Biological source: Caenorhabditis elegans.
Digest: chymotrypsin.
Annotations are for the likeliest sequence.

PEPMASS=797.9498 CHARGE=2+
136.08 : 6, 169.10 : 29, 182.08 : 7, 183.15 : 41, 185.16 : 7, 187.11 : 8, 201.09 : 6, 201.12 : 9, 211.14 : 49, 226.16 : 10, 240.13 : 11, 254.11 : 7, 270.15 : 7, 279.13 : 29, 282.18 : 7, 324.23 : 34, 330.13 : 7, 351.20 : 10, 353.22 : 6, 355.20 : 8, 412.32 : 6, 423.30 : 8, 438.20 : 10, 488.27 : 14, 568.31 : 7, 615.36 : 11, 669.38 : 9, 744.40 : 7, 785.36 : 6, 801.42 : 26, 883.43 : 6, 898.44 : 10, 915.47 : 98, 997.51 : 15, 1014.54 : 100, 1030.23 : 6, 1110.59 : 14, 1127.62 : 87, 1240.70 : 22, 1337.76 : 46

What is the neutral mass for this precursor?
(m/z − 1.00728) × 2 = 1593.885 Da.

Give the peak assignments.
615.36 = y5, 744.40 = y6 +E, 801.42 = y7 +G, 915.47 = y8 +N, 1014.54 = y9 +V, 1127.62 = y10 +L, 1240.70 = y11 +I, 1337.76 = y12 +P, 669.38 = y12(2+), 187.11 = b2 +VS, 355.20 = b4 +AP, 898.44 = y8-NH3, 997.51 = y9-NH3, 1110.59 = y10-NH3, 169.10 = b2-H2O, 240.13 = b3-H2O, 183.15 = internal PI-CO, 211.14 = internal PI, 282.18 = internal API, 324.23 = internal PIL, 423.30 = internal PILV

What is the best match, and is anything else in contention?
VSAPILVNGERVNNL - confident